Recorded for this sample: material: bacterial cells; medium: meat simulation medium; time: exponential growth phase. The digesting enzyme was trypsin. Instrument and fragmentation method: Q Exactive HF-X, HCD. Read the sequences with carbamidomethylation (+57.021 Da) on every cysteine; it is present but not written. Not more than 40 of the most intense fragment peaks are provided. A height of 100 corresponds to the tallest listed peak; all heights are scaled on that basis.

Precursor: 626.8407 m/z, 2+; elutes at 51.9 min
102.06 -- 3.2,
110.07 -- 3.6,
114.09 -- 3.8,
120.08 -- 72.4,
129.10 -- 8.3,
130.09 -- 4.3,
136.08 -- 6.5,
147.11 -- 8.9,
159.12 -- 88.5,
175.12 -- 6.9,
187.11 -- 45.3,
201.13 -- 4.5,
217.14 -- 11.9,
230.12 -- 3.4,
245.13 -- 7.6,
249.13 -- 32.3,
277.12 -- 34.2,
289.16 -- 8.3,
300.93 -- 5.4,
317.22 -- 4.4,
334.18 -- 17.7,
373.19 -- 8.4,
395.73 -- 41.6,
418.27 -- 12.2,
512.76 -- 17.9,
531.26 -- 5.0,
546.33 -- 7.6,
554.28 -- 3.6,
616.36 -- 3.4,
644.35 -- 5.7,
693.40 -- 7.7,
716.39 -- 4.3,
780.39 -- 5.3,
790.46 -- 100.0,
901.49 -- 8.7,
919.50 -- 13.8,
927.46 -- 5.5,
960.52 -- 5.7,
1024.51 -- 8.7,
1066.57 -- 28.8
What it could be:
1) SVFEPFQTGIK, probability 99%
PTMs: none; Molecular formula: C59H89N13O17; Calculated mass: 1251.6499 Da; Explained intensity: 86%; Bonds covered: 8 of 10; Source protein: ATP synthase subunit alpha (atpA, A0A1D2K0N9); Location: 141-151; Precursor neutral mass: 1251.667 Da
Matched peaks: y(7) (790.46), a(2) (159.12), imm F (120.08), b(2) (187.11), y(7)^2 (395.73), internal FE (277.12), internal FE-CO (249.13), y(9) (1066.57), b(3) (334.18), y(8) (919.50), y(4) (418.27), internal PF-CO (217.14), y(1) (147.11), y(8)-H2O (901.49), internal PFQ (373.19), y(1)-H2O (129.10), y(6) (693.40), y(5) (546.33), internal PF (245.13), internal PFQTGI (644.35), internal PFQTG (531.26), y(3) (317.22), y(1)-NH3 (130.09), internal QT (230.12), imm E (102.06)